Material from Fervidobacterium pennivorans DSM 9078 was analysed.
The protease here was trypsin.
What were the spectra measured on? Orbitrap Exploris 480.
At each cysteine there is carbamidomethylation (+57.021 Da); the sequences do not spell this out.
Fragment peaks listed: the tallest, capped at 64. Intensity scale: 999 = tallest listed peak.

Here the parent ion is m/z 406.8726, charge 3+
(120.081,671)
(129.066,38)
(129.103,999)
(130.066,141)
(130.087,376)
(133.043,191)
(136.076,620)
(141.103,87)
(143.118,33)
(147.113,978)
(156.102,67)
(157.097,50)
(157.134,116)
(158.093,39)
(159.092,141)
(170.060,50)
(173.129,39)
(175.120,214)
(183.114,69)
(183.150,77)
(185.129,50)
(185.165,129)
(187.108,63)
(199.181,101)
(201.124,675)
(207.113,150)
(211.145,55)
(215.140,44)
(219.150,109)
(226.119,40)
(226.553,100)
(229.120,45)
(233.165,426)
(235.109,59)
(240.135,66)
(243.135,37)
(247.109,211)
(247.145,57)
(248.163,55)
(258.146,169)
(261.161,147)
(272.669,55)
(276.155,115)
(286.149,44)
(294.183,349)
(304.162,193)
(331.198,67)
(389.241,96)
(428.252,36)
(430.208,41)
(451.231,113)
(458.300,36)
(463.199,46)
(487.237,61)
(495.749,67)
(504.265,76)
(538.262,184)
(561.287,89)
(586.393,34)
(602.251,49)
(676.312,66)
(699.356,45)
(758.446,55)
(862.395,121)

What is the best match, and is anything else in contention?
DIKWDGDIEK
Confidence: confident
Other contenders: n/a

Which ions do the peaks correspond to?
129.103 = y1-18, 147.113 = y1, 201.124 = a2, 130.087 = y1-17, 258.146 = y2-18, 159.092 = imm(W), 130.066 = y2-17(2+), 862.395 = y7, 276.155 = y2, 389.241 = y3, 561.287 = y5, 504.265 = y4, 495.749 = y8(2+), 676.312 = y6, 487.237 = y4-17, 229.120 = b2, 430.208 = int KWD

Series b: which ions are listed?
b2.

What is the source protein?
Periplasmic component of amino acid ABC-type transporter/signal transduction system (Ferpe_0222, H9UA30), residues 118 to 127.

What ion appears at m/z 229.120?
mz=229.120; ion=b2; description=the first 2 residues (DI), charge 1+

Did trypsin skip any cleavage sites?
Missed cleavage count: 1; located after K3.